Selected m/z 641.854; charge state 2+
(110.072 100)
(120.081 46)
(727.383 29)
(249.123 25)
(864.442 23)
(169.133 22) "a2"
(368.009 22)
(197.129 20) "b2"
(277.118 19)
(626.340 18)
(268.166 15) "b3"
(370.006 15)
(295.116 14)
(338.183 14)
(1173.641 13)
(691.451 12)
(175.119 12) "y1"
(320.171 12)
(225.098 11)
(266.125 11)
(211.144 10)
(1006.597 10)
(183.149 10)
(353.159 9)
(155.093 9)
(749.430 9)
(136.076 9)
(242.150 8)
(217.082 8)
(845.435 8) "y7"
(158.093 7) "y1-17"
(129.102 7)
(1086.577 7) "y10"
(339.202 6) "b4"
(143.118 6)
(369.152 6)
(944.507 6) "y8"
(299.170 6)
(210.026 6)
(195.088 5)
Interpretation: PVAAVLTEPTER
Estimated probability: 0.85
Could also be: something unlisted 0.15
Backbone bonds with an ion: 5 of 11 | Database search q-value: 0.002 | Source protein: Arginine--tRNA ligase (argS, Q8KPU9) | Taxon: Synechococcus elongatus | Neutral mass: 1281.693 Da | Cleavage: one end was not made by the enzyme

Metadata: Material from Synechococcus elongatus PCC 7942 = FACHB-805 was analysed. Sample conditions: strain: PCC 7942; material: cells; genotype: sucrose export strain (CscB-SPS); extract: streptavidin-enriched biotinylated proteins; comparison: RpaA-APEX2 bait versus parent strain without fusion. The digest was prepared with trypsin. MS instrument: Q Exactive. Processing: isotope clusters collapsed and converted to charge 1; other peaks left as measured.